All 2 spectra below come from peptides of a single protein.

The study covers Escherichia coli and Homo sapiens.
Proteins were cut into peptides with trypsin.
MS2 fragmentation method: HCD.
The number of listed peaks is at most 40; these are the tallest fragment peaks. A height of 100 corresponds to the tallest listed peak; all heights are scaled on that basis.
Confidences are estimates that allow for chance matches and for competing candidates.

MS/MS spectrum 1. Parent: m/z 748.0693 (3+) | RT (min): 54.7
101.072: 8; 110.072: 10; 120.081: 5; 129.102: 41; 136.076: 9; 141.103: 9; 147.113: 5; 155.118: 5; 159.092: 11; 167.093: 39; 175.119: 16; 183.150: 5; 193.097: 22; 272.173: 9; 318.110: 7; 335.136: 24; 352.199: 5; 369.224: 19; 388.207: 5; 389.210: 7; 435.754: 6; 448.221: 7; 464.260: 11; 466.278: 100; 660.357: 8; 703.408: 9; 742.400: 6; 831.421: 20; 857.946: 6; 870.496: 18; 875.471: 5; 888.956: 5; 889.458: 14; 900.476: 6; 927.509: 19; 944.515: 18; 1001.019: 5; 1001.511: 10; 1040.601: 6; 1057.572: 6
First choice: KLASQGDSISSQLGPIH(cam)PPPR
Posterior probability: 90%
Alternative assignments: n/a
Fragment ions:
175.119: y1
272.173: y2
369.224: y3
466.278: y4
660.357: y5
870.496: y7
435.754: y7++
927.509: y8
464.260: y8++
1040.601: y9
857.946: y16++
1001.019: y19++
1057.572: y20++
900.476: b9
888.956: b17++
352.199: y3-NH3
742.400: parent-NH3+++
101.072: immonium Q
110.072: immonium H

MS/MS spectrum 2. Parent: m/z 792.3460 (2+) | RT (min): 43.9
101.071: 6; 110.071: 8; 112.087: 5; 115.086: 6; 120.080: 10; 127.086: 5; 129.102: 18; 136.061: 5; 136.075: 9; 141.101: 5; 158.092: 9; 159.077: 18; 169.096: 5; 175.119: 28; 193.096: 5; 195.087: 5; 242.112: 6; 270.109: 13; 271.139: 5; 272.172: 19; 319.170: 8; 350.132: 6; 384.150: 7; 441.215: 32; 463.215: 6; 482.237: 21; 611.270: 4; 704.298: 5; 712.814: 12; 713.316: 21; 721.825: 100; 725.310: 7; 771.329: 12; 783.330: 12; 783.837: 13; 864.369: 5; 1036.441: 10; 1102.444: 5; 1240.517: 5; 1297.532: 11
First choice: (+26)-DQGGFGDRNEYGSR
Posterior probability: 90%
Alternative assignments: n/a
Fragment ions:
175.119: y1
319.170: y3
482.237: y4
611.270: y5
725.310: y6
441.215: y7++
721.825: y13++
270.109: b2
384.150: b4
1102.444: b10
158.092: y1-NH3
1036.441: y9-NH3
1240.517: y11-NH3
1297.532: y12-NH3
712.814: y13-H2O++
713.316: y13-NH3++
242.112: a2
783.330: parent-H2O++
783.837: parent-NH3++
350.132: internal EYG
101.071: immonium Q
112.087: immonium R-NH3
120.080: immonium F
136.075: immonium Y

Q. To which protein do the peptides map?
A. Far upstream element-binding protein 2 (KHSRP, Q92945, Homo sapiens).

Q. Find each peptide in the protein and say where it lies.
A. KLASQGDSISSQLGPIHPPPR (122-142), DQGGFGDRNEYGSR (307-320).

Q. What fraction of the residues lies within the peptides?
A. The peptides include 35 of the 711 residues of the protein (5%).